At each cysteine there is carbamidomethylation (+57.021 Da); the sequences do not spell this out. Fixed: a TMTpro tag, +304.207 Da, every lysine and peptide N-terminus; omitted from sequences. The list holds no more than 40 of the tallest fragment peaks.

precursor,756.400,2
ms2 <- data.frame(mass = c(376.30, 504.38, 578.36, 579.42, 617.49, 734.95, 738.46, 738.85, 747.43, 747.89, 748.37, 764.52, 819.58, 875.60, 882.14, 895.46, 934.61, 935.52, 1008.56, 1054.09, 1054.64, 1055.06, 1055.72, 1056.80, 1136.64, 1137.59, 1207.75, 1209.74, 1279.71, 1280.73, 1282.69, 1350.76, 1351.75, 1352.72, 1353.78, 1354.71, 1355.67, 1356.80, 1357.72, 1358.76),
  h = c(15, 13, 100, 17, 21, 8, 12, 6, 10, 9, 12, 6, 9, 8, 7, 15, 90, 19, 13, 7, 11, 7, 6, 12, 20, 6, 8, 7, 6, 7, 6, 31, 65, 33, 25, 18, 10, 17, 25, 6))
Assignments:
  578.36 y5
  764.52 y7 +AD
  895.46 y8 +M
  1008.56 y9 +L
  1136.64 y10 +Q
  376.30 b1 +A
  504.38 b2 +Q
  617.49 b3 +L
  819.58 b5 +MA
  934.61 b6 +D
  1209.74 b8 +FQ
  1280.73 b9 +A
  579.42 y5 isotope
  935.52 b6 isotope
  1137.59 y10 isotope
Candidate: AQLMADFQAGR
Assignment confidence: 99%
Modifications: only the fixed ones
Matched intensity: 50%
Cleavages seen: 8 of 10
Source protein: Plectin (PLEC, Q15149)
Protein's organism: Homo sapiens

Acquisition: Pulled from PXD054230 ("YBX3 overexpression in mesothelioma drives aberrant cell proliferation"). The sample was prepared from Homo sapiens. Experimental condition: material: cultured cells; extract: OOPS interface (RNA-bound proteins); mixed conditions: mesothelioma patient-derived cell lines 7T, 8T, 13T and healthy primary control cells. Proteolysis: trypsin. The peptide ions were fragmented by CID; the mass spectrometer was Orbitrap Fusion Lumos. Expect fragment mass errors of up to 0.5 m/z.